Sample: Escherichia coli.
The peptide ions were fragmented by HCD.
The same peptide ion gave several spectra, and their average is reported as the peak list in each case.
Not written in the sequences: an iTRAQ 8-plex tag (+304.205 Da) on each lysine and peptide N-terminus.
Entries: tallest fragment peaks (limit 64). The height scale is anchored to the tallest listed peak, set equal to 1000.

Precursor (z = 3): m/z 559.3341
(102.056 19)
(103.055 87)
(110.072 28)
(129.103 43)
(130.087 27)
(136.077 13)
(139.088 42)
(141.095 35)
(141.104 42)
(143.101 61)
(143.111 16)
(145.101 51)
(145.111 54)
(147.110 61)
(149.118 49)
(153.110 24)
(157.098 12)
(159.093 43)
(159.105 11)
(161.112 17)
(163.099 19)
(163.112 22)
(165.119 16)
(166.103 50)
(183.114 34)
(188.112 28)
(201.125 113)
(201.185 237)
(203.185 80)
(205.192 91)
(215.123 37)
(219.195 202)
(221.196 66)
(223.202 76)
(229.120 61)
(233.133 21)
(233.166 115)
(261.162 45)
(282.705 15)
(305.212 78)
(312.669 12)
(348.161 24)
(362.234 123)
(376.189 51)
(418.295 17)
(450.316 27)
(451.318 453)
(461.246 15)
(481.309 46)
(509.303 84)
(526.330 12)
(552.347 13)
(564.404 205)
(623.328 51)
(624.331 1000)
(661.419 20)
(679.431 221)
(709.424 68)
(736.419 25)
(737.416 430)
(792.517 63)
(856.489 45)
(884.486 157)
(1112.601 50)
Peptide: GFDIFLDLK 99%
Calculated mass: 1674.9806 Da | Bond coverage: 8 of 8 | Protein: Orotidine 5'-phosphate decarboxylase (pyrF, P08244) | Protein's organism: Escherichia coli
Peak assignments: 624.331 -> b3 | 451.318 -> y1 | 737.416 -> b4 | 679.431 -> y3 | 564.404 -> y2 | 884.486 -> b5 | 362.234 -> b1 | 233.166 -> internal-IF-CO | 201.125 -> internal-DI-CO | 509.303 -> b2 | 305.212 -> whole tag | 709.424 -> a4 | 792.517 -> y4 | 229.120 -> internal-DI | 376.189 -> internal-FDI | 1112.601 -> b7 | 481.309 -> a2 | 856.489 -> a5 | 261.162 -> internal-IF | 661.419 -> y3-H2O | 282.705 -> y2(2+)